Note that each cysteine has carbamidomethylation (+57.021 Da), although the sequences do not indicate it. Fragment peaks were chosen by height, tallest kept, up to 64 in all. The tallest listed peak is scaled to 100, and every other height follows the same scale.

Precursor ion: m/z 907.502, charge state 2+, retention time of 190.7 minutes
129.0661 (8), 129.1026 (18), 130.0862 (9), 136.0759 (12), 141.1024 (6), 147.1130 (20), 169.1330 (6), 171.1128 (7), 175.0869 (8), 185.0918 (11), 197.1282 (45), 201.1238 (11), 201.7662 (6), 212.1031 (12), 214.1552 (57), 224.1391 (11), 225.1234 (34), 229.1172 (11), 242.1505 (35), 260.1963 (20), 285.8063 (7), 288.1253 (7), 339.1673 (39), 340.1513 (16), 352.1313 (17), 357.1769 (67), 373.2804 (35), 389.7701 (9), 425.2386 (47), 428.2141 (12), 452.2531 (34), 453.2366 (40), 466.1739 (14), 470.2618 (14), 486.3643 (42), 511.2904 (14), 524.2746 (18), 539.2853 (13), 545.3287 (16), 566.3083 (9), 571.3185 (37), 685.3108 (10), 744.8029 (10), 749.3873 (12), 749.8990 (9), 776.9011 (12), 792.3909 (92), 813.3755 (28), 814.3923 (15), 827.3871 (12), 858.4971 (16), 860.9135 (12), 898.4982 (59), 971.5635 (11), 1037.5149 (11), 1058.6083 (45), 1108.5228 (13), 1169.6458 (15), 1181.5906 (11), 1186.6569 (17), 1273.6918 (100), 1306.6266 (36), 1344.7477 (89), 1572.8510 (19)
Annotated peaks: 147.1130 = y1 | 260.1963 = y2 | 373.2804 = y3 | 486.3643 = y4 | 858.4971 = y7 | 971.5635 = y8 | 1058.6083 = y9 | 1186.6569 = y10 | 1273.6918 = y11 | 1344.7477 = y12 | 1572.8510 = y14 | 242.1505 = b2 | 357.1769 = b3 | 470.2618 = b4 | 129.1026 = y1-18 | 130.0862 = y1-17 | 1169.6458 = y10-17 | 224.1391 = b2-18 | 225.1234 = b2-17 | 339.1673 = b3-18 | 340.1513 = b3-17 | 452.2531 = b4-18 | 453.2366 = b4-17 | 524.2746 = b5-17 | 1181.5906 = b11-18 | 214.1552 = a2 | 898.4982 = parent-18^2 | 201.1238 = SL internal | 229.1172 = LD internal
Proposed sequence: QLDIASQSLDQEILLK
Chance of being right: 99%
Next best: none
Monoisotopic mass: 1812.9833 Da
Bonds covered: 12 of 15
Neutral mass: 1812.989 Da
Order not fixed by the main ion series: Q1-L2, D10-E12

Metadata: Species of origin: Homo sapiens. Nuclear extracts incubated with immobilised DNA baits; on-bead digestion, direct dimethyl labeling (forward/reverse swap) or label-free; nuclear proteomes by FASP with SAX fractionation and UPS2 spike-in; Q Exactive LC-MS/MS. The fragments were produced by HCD.